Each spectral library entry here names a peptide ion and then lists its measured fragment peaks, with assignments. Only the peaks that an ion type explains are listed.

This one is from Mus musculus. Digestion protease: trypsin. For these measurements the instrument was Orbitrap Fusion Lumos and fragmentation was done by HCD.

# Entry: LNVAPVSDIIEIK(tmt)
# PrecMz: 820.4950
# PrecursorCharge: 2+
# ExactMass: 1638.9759
#M/Z  intensity  assignment
169.097  4  internal AP
169.133  18  internal PV-CO
186.124  3  internal NV-CO
197.128  10  internal PV
200.139  5  a2
211.108  10  b2-NH3
214.119  5  internal NV
228.134  100  b2
230.170  11  intact tag
284.161  6  internal PVS
285.156  6  internal NVA
316.150  5  internal SDI
327.203  34  b3
376.276  39  y1
398.240  3  b4
399.188  33  internal PVSD
429.234  3  internal SDII
489.360  36  y2
512.272  15  internal PVSDI
600.392  5  y3-H2O
618.402  48  y3
625.355  5  internal PVSDII
731.486  51  y4
844.570  24  y5
959.597  13  y6
1028.618  3  y7-H2O
1046.629  40  y7
1145.697  9  y8
1224.740  5  y9-H2O
1242.750  66  y9
1313.786  8  y10
$$$$
Conf.: high

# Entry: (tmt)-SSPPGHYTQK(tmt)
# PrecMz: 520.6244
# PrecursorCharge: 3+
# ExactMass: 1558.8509
#M/Z  intensity  assignment
136.076  10  Y immonium
230.170  20  intact tag
273.135  4  internal HY-CO
301.130  5  internal HY
317.202  8  b1
376.240  6  a2
376.276  24  y1
386.224  6  b2-H2O
396.714  13  b6++
404.234  43  b2
478.246  2  b7++
483.277  3  b3-H2O
487.308  7  y2-NH3
501.287  4  b3
504.335  21  y2
578.819  3  y8++
587.371  3  y3-H2O
605.382  50  y3
627.366  14  a5
655.361  100  b5
750.434  4  y4-H2O
764.425  4  a6
768.445  29  y4
792.420  7  b6
962.524  2  y6
$$$$
Conf.: high

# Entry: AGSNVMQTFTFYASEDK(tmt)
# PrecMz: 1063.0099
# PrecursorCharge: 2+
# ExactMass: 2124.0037
#M/Z  intensity  assignment
120.081  9  F immonium
136.076  9  Y immonium
202.082  12  internal SN
230.170  56  intact tag
249.123  6  internal TF
260.106  10  internal MQ
312.131  12  b4-H2O
313.115  9  b4-NH3
330.141  20  b4
358.172  7  internal GSNV
376.276  100  y1
401.215  16  a5
411.199  7  b5-H2O
412.184  17  b5-NH3
429.210  25  b5
491.303  28  y2
543.224  7  b6-NH3
560.250  8  b6
620.346  21  y3
689.367  6  y4-H2O
707.378  56  y4
778.415  65  y5
941.478  64  y6
1088.546  45  y7
1189.594  52  y8
1336.662  39  y9
1419.699  7  y10-H2O
1437.709  30  y10
1548.743  8  y11-NH3
1565.766  12  y11
1696.808  12  y12
$$$$
Conf.: high

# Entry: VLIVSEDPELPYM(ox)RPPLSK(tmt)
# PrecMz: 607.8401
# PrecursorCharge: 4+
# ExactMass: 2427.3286
#M/Z  intensity  assignment
185.165  31  a2
199.108  5  internal PE-CO
213.160  33  b2
227.103  19  internal PE
230.170  12  intact tag
326.244  19  b3
332.109  10  internal SED
340.187  6  internal PEL
376.276  13  y1
385.753  5  y5++
425.312  4  b4
431.178  8  internal VSED
445.255  6  y9+++
445.589  8  y9+++ isotope
463.308  10  y2
505.321  11  y7-CH4SO++
537.321  6  y7++
586.853  26  y8-CH4SO++
618.852  15  y8++
635.380  100  y9-CH4SO++
667.379  48  y9++
673.444  6  y4
691.922  13  y10-CH4SO++
723.920  5  y10++
756.414  4  b7
770.497  33  y5
804.969  16  y12-CH4SO++
836.968  5  y12++
837.470  7  y12++ isotope
$$$$
Conf.: high